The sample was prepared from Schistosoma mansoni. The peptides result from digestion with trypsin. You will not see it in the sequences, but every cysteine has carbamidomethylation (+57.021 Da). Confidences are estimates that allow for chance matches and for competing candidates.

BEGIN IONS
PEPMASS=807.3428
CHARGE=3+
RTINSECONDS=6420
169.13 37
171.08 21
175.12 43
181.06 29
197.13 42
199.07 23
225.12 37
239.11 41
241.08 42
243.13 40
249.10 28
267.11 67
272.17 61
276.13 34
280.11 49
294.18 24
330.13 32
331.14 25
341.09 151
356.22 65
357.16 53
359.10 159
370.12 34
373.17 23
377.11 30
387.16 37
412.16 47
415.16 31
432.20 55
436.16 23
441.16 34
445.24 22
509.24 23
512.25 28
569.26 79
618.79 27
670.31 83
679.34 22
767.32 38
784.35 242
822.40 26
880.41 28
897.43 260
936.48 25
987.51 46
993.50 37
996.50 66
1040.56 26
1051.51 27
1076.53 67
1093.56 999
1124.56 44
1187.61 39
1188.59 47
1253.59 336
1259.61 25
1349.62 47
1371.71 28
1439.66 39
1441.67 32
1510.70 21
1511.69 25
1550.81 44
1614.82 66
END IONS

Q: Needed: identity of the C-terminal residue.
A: That is arginine (R).

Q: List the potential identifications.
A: ESCFQEEAWCPVINTHCPR (prob. 0.99)

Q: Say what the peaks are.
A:
internal PV-CO 169.13
y1 175.12
internal PV 197.13
b2-H2O 199.07
internal TH 239.11
y2 272.17
internal FQ 276.13
internal EEA 330.13
internal CPV 357.16
b3-H2O 359.10
b3 377.11
y3 432.20
internal CFQ 436.16
y4 569.26
y10-NH3++ 618.79
y5 670.31
y6-NH3 767.32
y6 784.35
y7-NH3 880.41
y7 897.43
y8 996.50
y9-NH3 1076.53
y9 1093.56
y10 1253.59
y11 1439.66
y12 1510.70
y12 iso1 1511.69

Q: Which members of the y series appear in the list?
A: y1, y2, y3, y4, y5, y6, y7, y8, y9, y10, y11 and y12.